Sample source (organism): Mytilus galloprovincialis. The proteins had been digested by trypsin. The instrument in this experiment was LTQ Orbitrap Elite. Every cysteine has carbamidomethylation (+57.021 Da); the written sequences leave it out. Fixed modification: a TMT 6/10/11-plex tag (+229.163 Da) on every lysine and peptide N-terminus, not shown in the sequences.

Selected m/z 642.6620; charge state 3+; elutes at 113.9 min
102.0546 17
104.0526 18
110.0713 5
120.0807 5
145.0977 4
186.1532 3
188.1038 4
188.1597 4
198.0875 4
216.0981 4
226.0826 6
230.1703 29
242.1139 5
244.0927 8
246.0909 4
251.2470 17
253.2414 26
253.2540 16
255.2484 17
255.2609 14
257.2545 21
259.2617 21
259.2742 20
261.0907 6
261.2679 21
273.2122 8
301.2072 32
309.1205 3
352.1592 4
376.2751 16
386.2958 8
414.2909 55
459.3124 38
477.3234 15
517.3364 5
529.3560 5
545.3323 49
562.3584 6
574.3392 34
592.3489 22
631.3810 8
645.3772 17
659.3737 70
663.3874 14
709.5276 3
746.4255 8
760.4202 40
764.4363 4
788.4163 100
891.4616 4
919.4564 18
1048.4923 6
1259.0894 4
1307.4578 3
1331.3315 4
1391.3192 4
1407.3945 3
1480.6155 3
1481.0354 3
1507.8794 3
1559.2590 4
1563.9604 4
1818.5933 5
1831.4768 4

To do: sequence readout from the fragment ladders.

The uncharged mass of the precursor at m/z 642.6620 (3+) is 1924.964 Da.

From the C-terminus, the y series, with water plus one proton (19.018) as its origin:
y1 376.2751: +357.2573 = K(+229.16)
y2 477.3234: +101.0483 = T
y3 592.3489: +115.0255 = D
y4 663.3874: +71.0385 = A
y5 764.4363: +101.0489 = T
Whole peptide (MH+) minus the last y ion: 1161.54 = a stretch that the mass alone does not identify

The b series goes from the N-terminus, and its starting value is a proton (1.007):
b1 301.2072: +300.1999 = A with the terminal +229.16
b2 414.2909: +113.0837 = L/I
b3 545.3323: +131.0414 = M
b4 659.3737: +114.0414 = N
b5 788.4163: +129.0426 = E
b6 919.4564: +131.0401 = M
b7 1048.4923: +129.0359 = E

Between the cleavages of b 1048.4923 and y 764.4363, by the precursor mass: 114.05 = N

Peptide: AIMNEMENTADTK | calculated mass: 1924.964 Da. These steps cannot tell L from I.

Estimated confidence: confident, 99%
Fragment annotation: 376.2751 [y1]; 477.3234 [y2]; 592.3489 [y3]; 663.3874 [y4]; 764.4363 [y5]; 301.2072 [b1]; 414.2909 [b2]; 545.3323 [b3]; 659.3737 [b4]; 788.4163 [b5]; 919.4564 [b6]; 1048.4923 [b7]; 459.3124 [y2-H2O]; 574.3392 [y3-H2O]; 645.3772 [y4-H2O]; 746.4255 [y5-H2O]; 273.2122 [a1]; 386.2958 [a2]; 517.3364 [a3]; 631.3810 [a4]; 760.4202 [a5]; 891.4616 [a6]; 188.1038 [internal NT-CO]; 198.0875 [internal NT-H2O]; 216.0981 [internal NT]; 226.0826 [internal NE-H2O]; 244.0927 [internal NE]; 246.0909 [internal MN]; 261.0907 [internal EM]; 102.0546 [E immonium]; 104.0526 [M immonium]; 230.1703 [whole tag]